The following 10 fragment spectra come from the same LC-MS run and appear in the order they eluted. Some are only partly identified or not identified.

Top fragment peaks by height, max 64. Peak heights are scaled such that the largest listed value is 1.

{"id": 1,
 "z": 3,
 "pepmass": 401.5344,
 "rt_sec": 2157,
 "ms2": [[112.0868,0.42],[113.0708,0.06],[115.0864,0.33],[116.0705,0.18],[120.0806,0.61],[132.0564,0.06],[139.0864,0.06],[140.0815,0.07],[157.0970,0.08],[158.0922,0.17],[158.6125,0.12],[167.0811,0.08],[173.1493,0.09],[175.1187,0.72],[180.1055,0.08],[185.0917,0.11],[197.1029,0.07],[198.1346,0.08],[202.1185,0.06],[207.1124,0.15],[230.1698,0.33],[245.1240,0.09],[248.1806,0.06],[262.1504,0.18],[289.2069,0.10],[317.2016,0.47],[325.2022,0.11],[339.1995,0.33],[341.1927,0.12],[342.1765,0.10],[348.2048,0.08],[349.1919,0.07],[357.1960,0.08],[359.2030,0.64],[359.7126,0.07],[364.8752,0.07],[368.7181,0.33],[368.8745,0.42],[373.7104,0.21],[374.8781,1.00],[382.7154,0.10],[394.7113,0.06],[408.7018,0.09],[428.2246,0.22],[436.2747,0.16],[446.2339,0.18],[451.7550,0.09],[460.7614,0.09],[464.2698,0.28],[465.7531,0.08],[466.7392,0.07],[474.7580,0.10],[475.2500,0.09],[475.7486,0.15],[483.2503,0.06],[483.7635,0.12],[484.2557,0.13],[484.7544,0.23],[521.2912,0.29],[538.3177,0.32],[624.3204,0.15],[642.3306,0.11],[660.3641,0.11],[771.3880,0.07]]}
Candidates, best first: {"[TMT6plex]-SFGRS[Phospho]PSR": 0.99}
Theoretical neutral mass: 1201.5808 Da
Bond coverage: 7 of 7
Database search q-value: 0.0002
Residues whose order the peaks leave open: none
Fragment matches:
112.09 imm. R-NH3
120.08 imm. F
157.10 internal PS-CO
158.09 y1-NH3
167.08 internal PS-H2O
175.12 y1
180.11 y3 2+
185.09 internal PS
230.17 cleaved tag
245.12 y2-NH3
262.15 y2
289.21 a1
317.20 b1
339.20 b4 2+
341.19 y3-H2O
342.18 y3-NH3
359.20 y3
368.87 prec-H3PO4 3+
373.71 b5-H3PO4 2+
394.71 y7-H3PO4 2+
428.22 y4-H3PO4
436.27 a2
464.27 b2
465.75 b7-H3PO4 2+
521.29 b3
660.36 b4-NH3

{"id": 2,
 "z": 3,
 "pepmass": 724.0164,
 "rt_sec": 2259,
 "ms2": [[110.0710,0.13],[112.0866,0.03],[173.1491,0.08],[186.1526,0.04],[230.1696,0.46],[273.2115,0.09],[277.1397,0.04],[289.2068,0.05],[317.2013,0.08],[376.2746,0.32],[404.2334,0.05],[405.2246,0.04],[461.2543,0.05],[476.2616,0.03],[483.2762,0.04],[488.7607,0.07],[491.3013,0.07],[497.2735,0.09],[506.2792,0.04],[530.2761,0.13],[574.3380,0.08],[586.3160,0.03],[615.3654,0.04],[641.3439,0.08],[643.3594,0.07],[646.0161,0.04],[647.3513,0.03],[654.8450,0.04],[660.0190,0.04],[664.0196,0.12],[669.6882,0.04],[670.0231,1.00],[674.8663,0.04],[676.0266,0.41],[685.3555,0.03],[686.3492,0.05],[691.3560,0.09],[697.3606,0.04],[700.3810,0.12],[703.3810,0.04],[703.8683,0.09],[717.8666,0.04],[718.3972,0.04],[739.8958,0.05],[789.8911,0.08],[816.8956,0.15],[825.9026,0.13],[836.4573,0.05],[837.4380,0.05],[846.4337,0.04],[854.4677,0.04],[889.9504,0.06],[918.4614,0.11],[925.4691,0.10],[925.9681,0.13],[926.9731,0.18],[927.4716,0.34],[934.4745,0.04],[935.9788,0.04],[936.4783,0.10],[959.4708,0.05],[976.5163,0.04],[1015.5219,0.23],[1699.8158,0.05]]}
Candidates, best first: {"[TMT6plex]-SSGS[Phospho]LGHRPSQEM[Oxidation]DK[TMT6plex]": 0.95, "[TMT6plex]-SSGSLGHRPS[Phospho]QEM[Oxidation]DK[TMT6plex]": 0.05}
Theoretical neutral mass: 2169.0291 Da
Bond coverage: 5 of 14
Residues whose order the peaks leave open: S4-M13
Fragment matches (top candidate):
110.07 imm. H
112.09 imm. R-NH3
230.17 cleaved tag
289.21 a1
317.20 b1
376.27 y1
404.23 b2
461.25 b3
491.30 y2
497.27 b8-H3PO4 2+
530.28 b4-H3PO4
574.34 y3-CH4SO
643.36 b5-H3PO4
691.36 prec-H3PO4 3+
700.38 b6-H3PO4
703.38 y4-CH4SO
717.87 b12-H3PO4 2+
837.44 b7-H3PO4
1015.52 y7-CH4SO

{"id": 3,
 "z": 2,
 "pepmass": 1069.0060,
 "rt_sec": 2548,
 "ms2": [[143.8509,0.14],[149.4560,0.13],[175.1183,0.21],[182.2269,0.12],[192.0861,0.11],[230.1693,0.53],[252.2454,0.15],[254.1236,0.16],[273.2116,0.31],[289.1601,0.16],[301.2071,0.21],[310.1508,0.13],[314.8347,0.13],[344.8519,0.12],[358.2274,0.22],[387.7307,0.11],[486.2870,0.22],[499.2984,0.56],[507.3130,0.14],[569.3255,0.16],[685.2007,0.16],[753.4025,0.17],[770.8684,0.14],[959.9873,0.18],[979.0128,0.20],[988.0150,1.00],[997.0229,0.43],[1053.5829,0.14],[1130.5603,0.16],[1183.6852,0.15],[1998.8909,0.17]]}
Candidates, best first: {"[TMT6plex]-AGAGM[Oxidation]ITQHSSNAS[Phospho]PINR": 0.85, "anything else": 0.15}
Theoretical neutral mass: 2135.9986 Da
Bond coverage: 6 of 17
Residues whose order the peaks leave open: A3-G4, M5-S14, P15-I16
Fragment matches:
175.12 y1
230.17 cleaved tag
273.21 a1
289.16 y2
301.21 b1
358.23 b2
486.29 b4
499.30 y4
569.33 b5-CH4SO
753.40 y7-H3PO4
770.87 b14-H3PO4 2+

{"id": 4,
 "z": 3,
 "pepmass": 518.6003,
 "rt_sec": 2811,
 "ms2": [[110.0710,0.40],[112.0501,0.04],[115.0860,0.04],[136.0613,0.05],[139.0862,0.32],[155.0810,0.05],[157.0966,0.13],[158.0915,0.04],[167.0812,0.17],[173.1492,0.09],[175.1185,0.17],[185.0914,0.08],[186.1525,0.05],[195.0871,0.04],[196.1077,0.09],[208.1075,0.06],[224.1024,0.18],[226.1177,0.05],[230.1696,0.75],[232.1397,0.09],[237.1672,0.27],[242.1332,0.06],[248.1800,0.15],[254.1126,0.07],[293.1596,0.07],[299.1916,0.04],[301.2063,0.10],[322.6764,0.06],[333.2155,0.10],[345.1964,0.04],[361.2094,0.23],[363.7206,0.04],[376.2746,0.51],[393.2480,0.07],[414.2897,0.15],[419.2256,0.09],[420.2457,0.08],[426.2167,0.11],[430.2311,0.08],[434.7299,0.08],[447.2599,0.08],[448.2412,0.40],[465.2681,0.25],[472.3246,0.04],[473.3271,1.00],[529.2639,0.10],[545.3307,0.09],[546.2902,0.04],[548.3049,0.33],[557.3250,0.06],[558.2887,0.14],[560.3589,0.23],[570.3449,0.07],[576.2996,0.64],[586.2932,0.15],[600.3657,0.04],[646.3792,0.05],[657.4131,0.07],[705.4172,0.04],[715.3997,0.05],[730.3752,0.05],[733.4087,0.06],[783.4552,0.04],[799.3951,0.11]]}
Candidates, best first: {"[TMT6plex]-MSQPGS[Phospho]PSPK[TMT6plex]": 0.99}
Theoretical neutral mass: 1552.7726 Da
Bond coverage: 8 of 9
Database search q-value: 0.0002
Residues whose order the peaks leave open: P4-G5
Fragment matches:
155.08 internal PG
157.10 internal PS-CO
167.08 internal PS-H2O
185.09 internal PS
226.12 internal QP
230.17 cleaved tag
237.17 y2 2+
333.22 a1
361.21 b1
363.72 y5-H3PO4 2+
376.27 y1
420.25 a2
430.23 b2-H2O
448.24 b2
473.33 y2
548.30 a3
558.29 b3-H2O
560.36 y3
576.30 b3
657.41 y4
730.38 b5
783.46 y6-H3PO4
799.40 b6-H3PO4

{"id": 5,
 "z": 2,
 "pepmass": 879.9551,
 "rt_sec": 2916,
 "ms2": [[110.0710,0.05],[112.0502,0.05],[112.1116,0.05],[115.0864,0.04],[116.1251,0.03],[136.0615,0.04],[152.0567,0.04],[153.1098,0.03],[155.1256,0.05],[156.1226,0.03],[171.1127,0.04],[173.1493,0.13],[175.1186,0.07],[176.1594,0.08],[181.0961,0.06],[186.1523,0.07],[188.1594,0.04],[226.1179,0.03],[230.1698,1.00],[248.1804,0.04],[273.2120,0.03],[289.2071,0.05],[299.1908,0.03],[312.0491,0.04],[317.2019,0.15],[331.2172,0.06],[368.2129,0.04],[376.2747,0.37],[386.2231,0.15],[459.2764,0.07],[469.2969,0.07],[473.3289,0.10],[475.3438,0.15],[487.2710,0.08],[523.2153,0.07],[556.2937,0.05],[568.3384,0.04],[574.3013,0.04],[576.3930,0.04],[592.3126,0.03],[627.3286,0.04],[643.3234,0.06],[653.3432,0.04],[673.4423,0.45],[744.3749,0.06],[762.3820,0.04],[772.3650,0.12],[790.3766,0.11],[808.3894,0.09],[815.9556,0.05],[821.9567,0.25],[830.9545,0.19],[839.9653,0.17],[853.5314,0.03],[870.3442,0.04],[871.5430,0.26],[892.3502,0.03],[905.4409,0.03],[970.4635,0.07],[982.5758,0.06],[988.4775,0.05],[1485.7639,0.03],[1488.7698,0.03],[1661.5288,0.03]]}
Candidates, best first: {"[TMT6plex]-SSTSS[Phospho]EPTPTVK[TMT6plex]": 0.50, "[TMT6plex]-SS[Phospho]TSSEPTPTVK[TMT6plex]": 0.15, "[TMT6plex]-SSTSSEPT[Phospho]PTVK[TMT6plex]": 0.15, "[TMT6plex]-SST[Phospho]SSEPTPTVK[TMT6plex]": 0.05, "anything else": 0.15}
Fragment matches (top candidate):
230.17 cleaved tag
289.21 a1
317.20 b1
376.27 y1
386.22 b2-H2O
475.34 y2
487.27 b3-H2O
574.30 b4-H2O
576.39 y3
592.31 b4
673.44 y4
790.38 b6-H3PO4
830.95 prec-H3PO4 2+
853.53 y6-H2O
870.34 b6-H2O
871.54 y6
982.58 y7-H2O
988.48 b8-H3PO4

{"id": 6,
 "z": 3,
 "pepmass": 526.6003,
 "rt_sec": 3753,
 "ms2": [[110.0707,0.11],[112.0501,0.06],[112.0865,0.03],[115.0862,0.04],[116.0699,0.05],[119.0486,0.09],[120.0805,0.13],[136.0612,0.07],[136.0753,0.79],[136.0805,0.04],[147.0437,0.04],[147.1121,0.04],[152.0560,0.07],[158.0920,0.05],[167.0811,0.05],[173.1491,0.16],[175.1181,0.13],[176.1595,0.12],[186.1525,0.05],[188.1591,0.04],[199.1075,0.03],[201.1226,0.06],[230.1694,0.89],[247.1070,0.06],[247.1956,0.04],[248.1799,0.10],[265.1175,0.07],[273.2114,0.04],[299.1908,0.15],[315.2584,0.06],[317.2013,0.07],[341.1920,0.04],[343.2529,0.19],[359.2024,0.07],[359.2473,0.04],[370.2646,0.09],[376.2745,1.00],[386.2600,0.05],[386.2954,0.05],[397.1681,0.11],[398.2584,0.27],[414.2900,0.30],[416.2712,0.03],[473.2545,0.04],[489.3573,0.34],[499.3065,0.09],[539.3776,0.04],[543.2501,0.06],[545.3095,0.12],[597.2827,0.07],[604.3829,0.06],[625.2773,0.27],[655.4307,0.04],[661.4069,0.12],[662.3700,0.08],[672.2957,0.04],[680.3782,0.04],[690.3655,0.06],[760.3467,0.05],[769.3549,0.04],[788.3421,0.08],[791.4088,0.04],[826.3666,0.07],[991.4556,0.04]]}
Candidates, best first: {"[TMT6plex]-S[Phospho]VEYEGDLK[TMT6plex]": 0.90, "[TMT6plex]-SVEY[Phospho]EGDLK[TMT6plex]": 0.05}
Theoretical neutral mass: 1576.7792 Da
Bond coverage: 7 of 8
Residues whose order the peaks leave open: V2-E3
Fragment matches (top candidate):
136.08 imm. Y
230.17 cleaved tag
359.25 y1-NH3
376.27 y1
397.17 b1
398.26 b2-H3PO4
489.36 y2
597.28 a3
604.38 y3
625.28 b3
661.41 y4
690.37 b4-H3PO4
760.35 a4
788.34 b4
991.46 b7-H3PO4

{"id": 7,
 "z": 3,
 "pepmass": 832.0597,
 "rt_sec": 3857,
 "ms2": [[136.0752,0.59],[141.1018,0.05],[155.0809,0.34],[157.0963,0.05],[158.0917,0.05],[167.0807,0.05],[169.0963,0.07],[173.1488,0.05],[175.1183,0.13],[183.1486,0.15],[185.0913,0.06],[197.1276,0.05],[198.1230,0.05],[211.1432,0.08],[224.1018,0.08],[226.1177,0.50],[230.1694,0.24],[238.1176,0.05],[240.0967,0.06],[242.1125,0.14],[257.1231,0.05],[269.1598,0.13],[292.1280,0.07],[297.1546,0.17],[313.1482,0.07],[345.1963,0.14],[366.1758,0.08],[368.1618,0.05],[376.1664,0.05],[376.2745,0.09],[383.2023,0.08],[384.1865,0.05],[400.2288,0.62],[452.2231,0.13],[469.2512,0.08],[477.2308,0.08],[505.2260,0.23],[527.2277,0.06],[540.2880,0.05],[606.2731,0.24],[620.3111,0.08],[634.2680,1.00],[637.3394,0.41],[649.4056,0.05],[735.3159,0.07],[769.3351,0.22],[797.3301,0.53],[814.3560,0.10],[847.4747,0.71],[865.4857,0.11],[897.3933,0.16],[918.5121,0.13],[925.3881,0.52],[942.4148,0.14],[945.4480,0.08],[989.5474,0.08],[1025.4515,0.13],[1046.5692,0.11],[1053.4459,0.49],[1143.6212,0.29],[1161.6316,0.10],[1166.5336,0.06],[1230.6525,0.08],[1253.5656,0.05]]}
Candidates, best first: {"[TMT6plex]-DC[Carbamidomethyl]EYQQISPGAAPLPAS[Phospho]PGAR": 0.99}
Theoretical neutral mass: 2493.1562 Da
Bond coverage: 12 of 20
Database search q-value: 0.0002
Residues whose order the peaks leave open: P9-A12, P13-L14, P15-S17, P18-A20
Fragment matches:
136.08 imm. Y
141.10 internal AP-CO
155.08 internal PG
157.10 internal SP-CO
158.09 y1-NH3
167.08 internal SP-H2O
169.10 internal AP
175.12 y1
183.15 internal PL-CO
185.09 internal SP
211.14 internal PL
224.10 internal SPG-H2O
226.12 internal PGA
230.17 cleaved tag
242.11 internal SPG
257.12 internal QQ
292.13 internal YQ
297.15 internal PGAA
313.15 internal SPGA
345.20 b1
368.16 y7 2+
383.20 y4-NH3
400.23 y4
469.25 y5-H3PO4
477.23 a2
505.23 b2
540.29 y6-H3PO4
606.27 a3
634.27 b3
637.34 y7-H3PO4
735.32 y7
769.34 a4
797.33 b4
847.47 y9-H3PO4
897.39 a5
918.51 y10-H3PO4
925.39 b5
945.45 y9
989.55 y11-H3PO4
1025.45 a6
1046.57 y12-H3PO4
1053.45 b6
1143.62 y13-H3PO4
1166.53 b7
1230.65 y14-H3PO4
1253.57 b8

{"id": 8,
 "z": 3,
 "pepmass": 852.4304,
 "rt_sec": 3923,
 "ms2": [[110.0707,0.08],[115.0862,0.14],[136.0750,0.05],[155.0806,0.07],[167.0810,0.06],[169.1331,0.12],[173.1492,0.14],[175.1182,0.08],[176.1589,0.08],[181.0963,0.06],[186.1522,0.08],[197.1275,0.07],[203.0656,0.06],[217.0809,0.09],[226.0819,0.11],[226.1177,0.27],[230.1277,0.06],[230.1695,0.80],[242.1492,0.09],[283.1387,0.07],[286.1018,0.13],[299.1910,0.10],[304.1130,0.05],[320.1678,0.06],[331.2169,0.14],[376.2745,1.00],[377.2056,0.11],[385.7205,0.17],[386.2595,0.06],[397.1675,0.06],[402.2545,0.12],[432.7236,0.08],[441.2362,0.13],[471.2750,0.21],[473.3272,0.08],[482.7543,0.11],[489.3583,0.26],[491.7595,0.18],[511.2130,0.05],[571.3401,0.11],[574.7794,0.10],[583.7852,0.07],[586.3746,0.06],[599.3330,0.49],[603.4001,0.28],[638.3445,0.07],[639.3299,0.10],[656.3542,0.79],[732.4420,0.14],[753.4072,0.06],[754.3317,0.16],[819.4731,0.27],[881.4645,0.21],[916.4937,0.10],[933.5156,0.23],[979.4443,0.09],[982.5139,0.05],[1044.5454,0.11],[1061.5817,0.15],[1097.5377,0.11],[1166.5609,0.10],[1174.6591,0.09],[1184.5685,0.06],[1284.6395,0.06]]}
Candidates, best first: {"[TMT6plex]-TAS[Phospho]QGPQTDSVIQNSENIK[TMT6plex]": 0.99}
Theoretical neutral mass: 2554.2682 Da
Bond coverage: 12 of 18
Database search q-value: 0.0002
Residues whose order the peaks leave open: S3-G5, P6-Q7, T8-V11
Fragment matches:
155.08 internal GP
203.07 internal DS
217.08 internal TD
226.12 internal PQ
230.17 cleaved tag
242.15 internal IQ
283.14 internal QGP
286.10 internal TDS-H2O
304.11 internal TDS
331.22 b1
376.27 y1
402.25 b2
471.28 b3-H3PO4
489.36 y2
586.37 y3-NH3
599.33 b4-H3PO4
603.40 y3
656.35 b5-H3PO4
732.44 y4
753.41 b6-H3PO4
754.33 b5
819.47 y5
881.46 b7-H3PO4
916.49 y6-NH3
933.52 y6
979.44 b7
982.51 b8-H3PO4
1044.55 y7-NH3
1061.58 y7
1097.54 b9-H3PO4
1174.66 y8
1184.57 b10-H3PO4

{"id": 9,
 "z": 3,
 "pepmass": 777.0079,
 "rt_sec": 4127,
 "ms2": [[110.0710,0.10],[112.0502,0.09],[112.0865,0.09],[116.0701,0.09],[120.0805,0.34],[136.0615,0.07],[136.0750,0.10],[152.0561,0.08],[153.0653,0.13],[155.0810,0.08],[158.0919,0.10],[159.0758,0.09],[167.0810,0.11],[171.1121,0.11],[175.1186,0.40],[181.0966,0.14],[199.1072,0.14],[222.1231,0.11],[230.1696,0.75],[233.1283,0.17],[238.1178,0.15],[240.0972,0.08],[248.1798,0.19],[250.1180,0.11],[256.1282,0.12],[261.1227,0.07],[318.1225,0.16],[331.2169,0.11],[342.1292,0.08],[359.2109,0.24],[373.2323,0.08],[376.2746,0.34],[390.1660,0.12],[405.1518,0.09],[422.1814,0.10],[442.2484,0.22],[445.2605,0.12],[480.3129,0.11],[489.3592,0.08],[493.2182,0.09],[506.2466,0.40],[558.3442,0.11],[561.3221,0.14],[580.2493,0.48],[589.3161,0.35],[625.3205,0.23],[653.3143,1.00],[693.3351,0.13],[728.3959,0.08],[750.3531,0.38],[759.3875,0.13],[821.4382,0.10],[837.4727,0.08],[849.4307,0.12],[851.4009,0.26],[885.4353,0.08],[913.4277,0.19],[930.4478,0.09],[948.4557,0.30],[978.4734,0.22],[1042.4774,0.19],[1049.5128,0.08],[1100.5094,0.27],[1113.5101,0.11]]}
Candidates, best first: {"[TMT6plex]-EM[Oxidation]FPYEAS[Phospho]TPTGISASC[Carbamidomethyl]R": 0.50, "[TMT6plex]-EM[Oxidation]FPYEAST[Phospho]PTGISASC[Carbamidomethyl]R": 0.45}
Fragment matches (top candidate):
112.09 imm. R-NH3
120.08 imm. F
136.08 imm. Y
158.09 y1-NH3
159.08 internal TG
171.11 internal GI
175.12 y1
181.10 internal TP-H2O
199.11 internal TP
230.17 cleaved tag
233.13 internal PY-CO
238.12 internal PTG-H2O
256.13 internal PTG
261.12 internal PY
318.12 y2-NH3
331.22 a1
359.21 b1
390.17 internal PYE
405.15 y3-NH3
422.18 y3
442.25 b2-CH4SO
493.22 y4
506.25 b2
580.25 y5
589.32 b3-CH4SO
625.32 a3
653.31 b3
693.34 y6
750.35 y7
849.43 b5-CH4SO
851.40 y8
885.44 a5
913.43 b5
930.45 y9-H2O
948.46 y9
978.47 b6-CH4SO
1042.48 b6
1049.51 b7-CH4SO
1113.51 b7

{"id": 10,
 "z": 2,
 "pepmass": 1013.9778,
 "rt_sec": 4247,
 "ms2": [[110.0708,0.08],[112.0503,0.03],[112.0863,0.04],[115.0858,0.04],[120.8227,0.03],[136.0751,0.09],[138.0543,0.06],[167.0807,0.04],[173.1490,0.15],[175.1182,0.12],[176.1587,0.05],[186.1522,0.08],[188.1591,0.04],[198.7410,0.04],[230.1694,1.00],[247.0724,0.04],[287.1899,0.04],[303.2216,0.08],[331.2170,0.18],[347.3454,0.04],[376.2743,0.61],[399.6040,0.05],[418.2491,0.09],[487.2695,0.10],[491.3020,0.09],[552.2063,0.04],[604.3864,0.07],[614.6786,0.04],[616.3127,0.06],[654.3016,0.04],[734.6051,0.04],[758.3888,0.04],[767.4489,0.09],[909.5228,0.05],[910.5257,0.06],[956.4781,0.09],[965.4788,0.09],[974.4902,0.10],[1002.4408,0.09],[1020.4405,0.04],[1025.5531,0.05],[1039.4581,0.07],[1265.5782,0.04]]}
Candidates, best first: {"[TMT6plex]-TSS[Phospho]EASMDAAYLDK[TMT6plex]": 0.80, "[TMT6plex]-TSSEAS[Phospho]MDAAYLDK[TMT6plex]": 0.15}
Fragment matches (top candidate):
136.08 imm. Y
230.17 cleaved tag
303.22 a1
331.22 b1
376.27 y1
418.25 b2
487.27 b3-H3PO4
491.30 y2
604.39 y3
616.31 b4-H3PO4
767.45 y4
909.52 y6
1020.44 b8-H3PO4

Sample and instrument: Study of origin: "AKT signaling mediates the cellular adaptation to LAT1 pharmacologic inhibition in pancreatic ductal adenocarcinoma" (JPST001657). The sample material stems from Homo sapiens. enzyme=trypsin. What were the spectra measured on? Q Exactive.